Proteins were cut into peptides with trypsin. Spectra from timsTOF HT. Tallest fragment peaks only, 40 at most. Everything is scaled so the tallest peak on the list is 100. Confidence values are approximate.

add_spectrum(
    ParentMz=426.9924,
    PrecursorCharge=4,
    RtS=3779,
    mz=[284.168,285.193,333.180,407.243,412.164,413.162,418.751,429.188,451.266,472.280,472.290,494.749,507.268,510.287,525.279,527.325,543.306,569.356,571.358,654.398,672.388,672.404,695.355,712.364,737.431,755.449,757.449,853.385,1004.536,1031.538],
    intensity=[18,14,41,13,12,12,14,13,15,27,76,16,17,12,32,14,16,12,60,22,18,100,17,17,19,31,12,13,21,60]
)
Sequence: QHYLGLVHTLPIADK, probability 0.90
Mods: none; Formula: C79H125N21O21; Precursor mass error: +2.7 ppm; Intensity explained: 31%; Bond coverage: 6 of 14; Observed mass: 1703.940 Da
Assignments:
y3: 333.18
b3-NH3: 412.16
b3: 429.19
internal LVHT: 451.27
b9++: 525.28
y5: 543.31
b6-NH3: 695.36
b6: 712.36
y7: 757.45
b9-H2O: 1031.54